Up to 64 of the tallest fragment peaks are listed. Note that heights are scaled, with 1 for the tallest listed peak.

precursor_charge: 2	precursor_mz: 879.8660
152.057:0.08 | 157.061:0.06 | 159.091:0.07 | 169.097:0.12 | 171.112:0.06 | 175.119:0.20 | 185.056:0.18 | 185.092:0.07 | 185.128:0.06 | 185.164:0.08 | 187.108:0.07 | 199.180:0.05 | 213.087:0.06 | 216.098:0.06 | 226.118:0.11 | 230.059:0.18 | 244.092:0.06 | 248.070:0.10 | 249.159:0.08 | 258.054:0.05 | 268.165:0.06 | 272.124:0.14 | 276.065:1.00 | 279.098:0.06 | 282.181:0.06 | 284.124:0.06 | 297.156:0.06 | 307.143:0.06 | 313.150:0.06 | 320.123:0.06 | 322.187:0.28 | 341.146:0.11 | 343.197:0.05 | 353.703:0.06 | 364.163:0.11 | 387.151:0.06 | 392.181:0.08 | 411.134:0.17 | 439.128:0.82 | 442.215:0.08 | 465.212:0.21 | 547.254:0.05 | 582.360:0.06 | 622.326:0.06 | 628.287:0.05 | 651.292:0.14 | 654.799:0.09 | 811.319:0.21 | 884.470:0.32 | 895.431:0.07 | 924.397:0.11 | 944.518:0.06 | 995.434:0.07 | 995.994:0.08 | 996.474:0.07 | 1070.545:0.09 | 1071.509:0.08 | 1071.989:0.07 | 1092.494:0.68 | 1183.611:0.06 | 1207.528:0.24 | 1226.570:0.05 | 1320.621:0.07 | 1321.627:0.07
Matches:
1. C[Carbamidomethyl]DYLDPALC[Carbamidomethyl]WTGC[Carbamidomethyl]K: 99%
Chemical formula: C75H111N19O24S3
Calculated mass: 1757.7211 Da
Intensity explained: 59%
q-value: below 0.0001
Observed mass: 1757.717 Da
Order not fixed by the main ion series: C1-D2, C13-K14
Annotated peaks: 307.14 is y2 | 364.16 is y3 | 465.21 is y4 | 651.29 is y5 | 811.32 is y6 | 924.40 is y7 | 995.43 is y8 | 1092.49 is y9 | 1207.53 is y10 | 1320.62 is y11 | 276.07 is b2 | 439.13 is b3 | 258.05 is b2-H2O | 248.07 is a2 | 411.13 is a3 | 169.10 is int(PA) | 185.09 is int(DP-CO) | 185.13 is int(AL) | 213.09 is int(DP) | 279.10 is int(DY) | 282.18 is int(PAL) | 284.12 is int(DPA) | 392.18 is int(DYL) | 442.22 is int(PALC[Carbamidomethyl]) | 628.29 is int(PALC[Carbamidomethyl]W) | 159.09 is imm W | 1321.63 is y11 13C

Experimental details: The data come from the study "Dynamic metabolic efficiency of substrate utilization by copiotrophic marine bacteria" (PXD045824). Species listed for the study: Alteromonas macleodii and Ruegeria pomeroyi DSS-3. Conditions of this sample: strain: DSS-3; material: cells; medium: glucose + acetate. Proteins were digested with trypsin. Spectra from Orbitrap Fusion.